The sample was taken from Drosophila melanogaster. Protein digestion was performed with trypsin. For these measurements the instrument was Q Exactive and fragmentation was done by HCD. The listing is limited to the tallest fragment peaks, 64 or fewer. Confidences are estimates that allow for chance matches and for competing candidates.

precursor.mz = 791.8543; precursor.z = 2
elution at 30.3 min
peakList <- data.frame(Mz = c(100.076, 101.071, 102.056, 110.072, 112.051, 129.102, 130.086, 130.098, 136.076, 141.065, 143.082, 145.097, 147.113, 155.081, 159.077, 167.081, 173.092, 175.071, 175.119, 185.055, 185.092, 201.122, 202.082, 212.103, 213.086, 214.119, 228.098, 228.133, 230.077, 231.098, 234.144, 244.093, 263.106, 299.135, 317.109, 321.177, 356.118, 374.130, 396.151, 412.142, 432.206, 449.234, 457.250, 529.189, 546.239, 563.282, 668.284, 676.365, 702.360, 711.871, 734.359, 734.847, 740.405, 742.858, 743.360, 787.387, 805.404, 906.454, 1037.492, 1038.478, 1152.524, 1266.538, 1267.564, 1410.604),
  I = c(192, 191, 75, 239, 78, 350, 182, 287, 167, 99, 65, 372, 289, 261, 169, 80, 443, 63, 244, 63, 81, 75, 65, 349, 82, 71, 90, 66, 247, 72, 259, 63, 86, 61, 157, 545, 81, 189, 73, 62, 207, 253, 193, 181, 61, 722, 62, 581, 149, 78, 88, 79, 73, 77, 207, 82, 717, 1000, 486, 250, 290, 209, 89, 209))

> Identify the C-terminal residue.
Lysine (K).

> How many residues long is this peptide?
15 residues long.

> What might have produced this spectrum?
ATGSNDMTELNQSSK (almost certain, 99%)

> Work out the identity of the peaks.
immonium Q (101.071), immonium E (102.056), y1-18 (129.102), y1-17 (130.086), internal TG-18 (141.065), a2 (145.097), y1 (147.113), b2-18 (155.081), internal TG (159.077), b2 (173.092), internal SS (175.071), internal SN (202.082), b3-18 (212.103), internal TE-18 (213.086), internal LN (228.133), internal ND (230.077), internal TE (231.098), y2 (234.144), b4-18 (299.135), internal SND (317.109), y3 (321.177), internal GSND (374.130), y4-17 (432.206), y4 (449.234), b6-17 (529.189), y5 (563.282), y6 (676.365), y7-18 (787.387), y7 (805.404), y8 (906.454), y9 (1037.492), y10 (1152.524), y13 (1410.604)

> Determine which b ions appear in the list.
b2.

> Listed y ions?
y1, y2, y3, y4, y5, y6, y7, y8, y9, y10 and y13.

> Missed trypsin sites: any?
Missed sites: 0.